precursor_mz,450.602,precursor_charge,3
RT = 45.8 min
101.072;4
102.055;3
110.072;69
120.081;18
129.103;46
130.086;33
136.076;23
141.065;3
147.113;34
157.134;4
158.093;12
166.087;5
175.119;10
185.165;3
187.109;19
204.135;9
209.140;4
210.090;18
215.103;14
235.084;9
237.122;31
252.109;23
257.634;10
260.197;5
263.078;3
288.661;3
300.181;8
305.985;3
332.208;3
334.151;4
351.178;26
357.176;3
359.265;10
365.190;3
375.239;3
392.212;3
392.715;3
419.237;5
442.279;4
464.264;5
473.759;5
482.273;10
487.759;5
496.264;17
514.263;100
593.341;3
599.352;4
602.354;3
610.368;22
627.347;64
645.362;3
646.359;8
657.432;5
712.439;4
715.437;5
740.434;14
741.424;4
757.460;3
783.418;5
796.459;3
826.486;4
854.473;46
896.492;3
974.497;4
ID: IREDLINHVIK (high)
Modified residues: none; Elemental formula: C60H104N18O17; Bond coverage: 7 of 10; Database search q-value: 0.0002; Neutral mass: 1348.784 Da
Annotation:
b4: 514.263
H immonium: 110.072
b5: 627.347
b7: 854.473
y1-18: 129.103
y1: 147.113
y1-17: 130.086
int NHV: 351.178
int NH: 252.109
y5: 610.368
b6: 740.434
y3: 359.265
b4^2+: 257.634
int INHV: 464.264
y2: 260.197
b8-17^2+: 487.759
b8-17: 974.497
a6: 712.439
a5: 599.352
y5-17: 593.341
E immonium: 102.055

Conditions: The sample originates from Clostridioides difficile 630. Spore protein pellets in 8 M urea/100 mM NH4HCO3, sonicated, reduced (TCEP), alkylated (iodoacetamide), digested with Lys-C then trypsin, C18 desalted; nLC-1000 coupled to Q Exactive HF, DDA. Sample conditions: strain: 630; material: spores; extract: total spore proteins, urea 8 M. The digesting enzyme was trypsin. How were the spectra acquired? On Q Exactive HF, using HCD.